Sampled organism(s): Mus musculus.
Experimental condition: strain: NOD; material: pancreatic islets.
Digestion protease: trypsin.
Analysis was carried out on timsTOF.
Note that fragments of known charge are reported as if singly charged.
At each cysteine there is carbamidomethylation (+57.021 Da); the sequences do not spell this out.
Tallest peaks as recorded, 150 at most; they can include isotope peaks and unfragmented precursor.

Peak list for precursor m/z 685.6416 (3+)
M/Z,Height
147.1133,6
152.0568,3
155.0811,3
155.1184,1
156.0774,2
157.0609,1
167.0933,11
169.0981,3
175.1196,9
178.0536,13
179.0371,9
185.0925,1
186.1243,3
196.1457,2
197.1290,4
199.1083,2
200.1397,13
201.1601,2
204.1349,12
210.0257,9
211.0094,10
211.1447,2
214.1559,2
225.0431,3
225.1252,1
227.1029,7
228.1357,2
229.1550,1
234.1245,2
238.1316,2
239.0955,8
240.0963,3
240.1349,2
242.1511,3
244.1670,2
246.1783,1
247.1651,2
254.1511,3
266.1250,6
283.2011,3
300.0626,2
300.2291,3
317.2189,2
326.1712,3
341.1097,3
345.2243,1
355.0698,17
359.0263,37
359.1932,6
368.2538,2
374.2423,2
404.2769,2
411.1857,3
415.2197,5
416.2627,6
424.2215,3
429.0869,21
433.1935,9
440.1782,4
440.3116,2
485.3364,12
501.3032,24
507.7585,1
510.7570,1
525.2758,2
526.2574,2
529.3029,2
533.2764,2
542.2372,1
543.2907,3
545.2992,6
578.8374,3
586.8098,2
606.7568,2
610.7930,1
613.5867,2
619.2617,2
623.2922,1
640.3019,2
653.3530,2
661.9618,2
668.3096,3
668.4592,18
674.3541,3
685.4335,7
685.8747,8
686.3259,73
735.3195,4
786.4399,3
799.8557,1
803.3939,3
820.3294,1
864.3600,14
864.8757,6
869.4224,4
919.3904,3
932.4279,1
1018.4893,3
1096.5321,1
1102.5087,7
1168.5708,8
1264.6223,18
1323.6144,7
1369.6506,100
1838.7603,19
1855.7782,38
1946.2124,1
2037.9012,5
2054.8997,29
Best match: AKQEEKEEEEEEEAVAR and a sodium ion in place of a proton (+21.982 Da), position not fixed by the fragments (0.90)
From protein: Chromogranin-A (Chga, P26339) | Protein's organism: Mus musculus
Peak identities: 175.12 -> y1, 200.14 -> b2, 345.22 -> y3, 416.26 -> y4, 542.24 -> y9²⁺, 545.30 -> y5, 606.76 -> y10²⁺, 619.26 -> y15³⁺, 661.96 -> y16³⁺, 674.35 -> y6, 735.32 -> y12²⁺, 799.86 -> y13²⁺, 803.39 -> y7, 820.33 -> b13²⁺, 864.36 -> y14²⁺, 919.39 -> y15-H2O²⁺, 932.43 -> y8, 1838.76 -> y15-NH3, 1855.78 -> y15